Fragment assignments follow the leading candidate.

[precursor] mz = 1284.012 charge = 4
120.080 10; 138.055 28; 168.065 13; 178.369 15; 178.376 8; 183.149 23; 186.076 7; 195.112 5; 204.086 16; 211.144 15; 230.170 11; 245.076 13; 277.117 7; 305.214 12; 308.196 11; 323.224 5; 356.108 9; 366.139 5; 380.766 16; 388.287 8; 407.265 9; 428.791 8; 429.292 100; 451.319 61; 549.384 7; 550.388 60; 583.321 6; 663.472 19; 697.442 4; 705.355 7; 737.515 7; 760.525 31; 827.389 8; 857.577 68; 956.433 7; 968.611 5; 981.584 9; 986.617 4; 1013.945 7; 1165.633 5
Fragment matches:
y1 +K[+304.2071]: 451.319
y2 +V: 550.388
y3 +I: 663.472
y4 +P: 760.525
y4++: 380.766
y5 +P: 857.577
y5++: 429.292
y6 +E: 986.617
b1 +[+304.2071]-K[+304.2071]: 737.515
b3 +ED: 981.584
y6-H2O: 968.611
b5-H3PO4: 1165.633
b5-H3PO4++: 583.321
b7-H3PO4++: 705.355
b9-H3PO4++: 827.389
b11-H3PO4++: 956.433
b12-H3PO4++: 1013.945
internal-PI-CO: 183.149
internal-PP: 195.112
internal-PI: 211.144
internal-ED: 245.076
internal-EF: 277.117
internal-PPI: 308.196
internal-PPIV: 407.265
imm(F): 120.080
whole tag: 305.214
Peptide call: [+304.2071]-K[+304.2071]EDS[+79.9663]DEDEDEEDEDDS[+79.9663]DEDEDDEEEDEFEPPIVK[+304.2071]
Certainty: high, 90%
Modifications: a TMTpro tag on the N-terminus, a TMTpro tag on K1, phosphorylation on S4, phosphorylation on S16 and a TMTpro tag on K34
Elemental formula: C185[13C]21H307N39[15N]6O102P2
Calculated mass: 5132.0221 Da
Intensity explained: 79%
Bonds covered: 8 of 33
Observed mass: 5132.019 Da

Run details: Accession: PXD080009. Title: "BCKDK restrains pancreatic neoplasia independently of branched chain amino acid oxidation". Organism of origin: Mus musculus. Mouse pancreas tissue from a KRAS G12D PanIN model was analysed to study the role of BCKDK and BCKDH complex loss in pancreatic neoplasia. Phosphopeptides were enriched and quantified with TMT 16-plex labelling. Recorded for this sample: material: pancreas tissue; extract: phosphopeptide enrichment (Fe-NTA). The digesting enzyme was trypsin. MS instrument: Orbitrap Fusion Lumos | fragmentation: HCD.